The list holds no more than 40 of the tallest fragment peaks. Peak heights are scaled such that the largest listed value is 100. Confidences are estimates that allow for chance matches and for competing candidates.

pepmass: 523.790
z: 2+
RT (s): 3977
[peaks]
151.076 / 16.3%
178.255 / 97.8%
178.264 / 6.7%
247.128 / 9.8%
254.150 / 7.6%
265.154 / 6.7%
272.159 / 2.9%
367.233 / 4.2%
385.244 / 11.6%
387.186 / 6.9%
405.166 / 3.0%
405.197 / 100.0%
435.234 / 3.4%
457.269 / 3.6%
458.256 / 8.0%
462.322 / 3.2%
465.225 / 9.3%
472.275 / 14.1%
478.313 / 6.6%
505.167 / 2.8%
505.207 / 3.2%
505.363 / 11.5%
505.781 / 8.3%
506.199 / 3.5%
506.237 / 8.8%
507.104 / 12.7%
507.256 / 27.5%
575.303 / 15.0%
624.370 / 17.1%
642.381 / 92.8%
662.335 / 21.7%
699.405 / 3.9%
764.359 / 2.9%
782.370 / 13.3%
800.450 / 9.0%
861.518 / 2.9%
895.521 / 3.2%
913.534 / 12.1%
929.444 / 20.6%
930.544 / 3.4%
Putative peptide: LGTLSGIGTLD
ID confidence: 99%
Elemental formula: C45H79N11O17
Share of listed intensity explained: 54%
Source protein: Fibrinogen alpha chain (FGA, P02671)
Residues: 497-507
Assignments:
| m/z | ion |
|---|---|
| 247.128 | y2 |
| 254.150 | b3-H2O |
| 272.159 | b3 |
| 367.233 | b4-H2O |
| 385.244 | b4 |
| 387.186 | y4-H2O |
| 405.197 | y4 |
| 472.275 | b5 |
| 575.303 | y6 |
| 624.370 | b7-H2O |
| 642.381 | b7 |
| 662.335 | y7 |
| 699.405 | b8 |
| 800.450 | b9 |
| 895.521 | b10-H2O |
| 913.534 | b10 |

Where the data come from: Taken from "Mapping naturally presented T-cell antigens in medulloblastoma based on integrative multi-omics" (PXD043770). Sample species: Homo sapiens. Recorded for this sample: material: brain tumor tissue; clinical group: medulloblastoma; extract: HLA class I immunoprecipitation (W6/32). The spectra come from peptides that were not subjected to protease digestion. The spectra come from Orbitrap Fusion Lumos, and fragmentation was by CID.